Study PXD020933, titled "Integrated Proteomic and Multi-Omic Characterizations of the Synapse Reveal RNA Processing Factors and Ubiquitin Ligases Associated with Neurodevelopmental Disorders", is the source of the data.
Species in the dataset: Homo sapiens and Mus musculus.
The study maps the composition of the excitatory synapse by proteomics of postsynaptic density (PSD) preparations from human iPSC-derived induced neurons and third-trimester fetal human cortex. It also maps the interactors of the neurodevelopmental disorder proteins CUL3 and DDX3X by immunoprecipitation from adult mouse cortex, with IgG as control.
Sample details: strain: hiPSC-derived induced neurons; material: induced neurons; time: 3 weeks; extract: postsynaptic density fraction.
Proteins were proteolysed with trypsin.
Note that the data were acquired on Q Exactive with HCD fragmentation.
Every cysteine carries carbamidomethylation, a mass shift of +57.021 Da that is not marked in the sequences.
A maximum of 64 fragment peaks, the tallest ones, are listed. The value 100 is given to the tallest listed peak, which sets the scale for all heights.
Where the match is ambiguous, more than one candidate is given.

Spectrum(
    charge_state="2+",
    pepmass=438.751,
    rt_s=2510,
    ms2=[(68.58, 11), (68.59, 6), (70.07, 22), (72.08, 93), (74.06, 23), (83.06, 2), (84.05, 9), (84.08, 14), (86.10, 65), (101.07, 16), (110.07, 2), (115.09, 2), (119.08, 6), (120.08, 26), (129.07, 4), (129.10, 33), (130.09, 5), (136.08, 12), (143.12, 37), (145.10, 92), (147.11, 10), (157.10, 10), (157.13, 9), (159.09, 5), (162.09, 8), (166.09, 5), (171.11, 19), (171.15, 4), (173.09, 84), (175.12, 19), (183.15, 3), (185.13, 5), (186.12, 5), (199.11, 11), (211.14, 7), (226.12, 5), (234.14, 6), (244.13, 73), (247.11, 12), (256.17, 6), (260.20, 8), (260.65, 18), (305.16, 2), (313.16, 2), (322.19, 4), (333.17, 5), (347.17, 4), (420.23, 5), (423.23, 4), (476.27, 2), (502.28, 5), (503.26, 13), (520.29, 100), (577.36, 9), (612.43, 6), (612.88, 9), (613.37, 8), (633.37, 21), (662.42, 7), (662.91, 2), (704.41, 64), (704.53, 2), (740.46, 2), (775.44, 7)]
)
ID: TAALPTFR
Estimated confidence: very strong
Other candidates: -
PTMs: none | Chemical formula: C40H65N11O11 | Matched intensity: 65% | Cleavages seen: 7 of 7 | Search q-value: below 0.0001 | Precursor neutral mass: 875.487 Da | Order not fixed by the main ion series: none
Labelled peaks: imm. P = 70.07, a1 = 74.06, imm. L/I = 86.10, imm. F = 120.08, a2 = 145.10, int. AL-CO = 157.13, int. PT-CO = 171.11, b2 = 173.09, y1 = 175.12, int. LP-CO = 183.15, int. AL = 185.13, int. PT = 199.11, int. LP = 211.14, b3-H2O = 226.12, b3 = 244.13, int. AAL = 256.17, y4++ = 260.65, y2-NH3 = 305.16, y2 = 322.19, y3 = 423.23, y4-H2O = 502.28, y4-NH3 = 503.26, y4 = 520.29, y5 = 633.37, y6 = 704.41, y7 = 775.44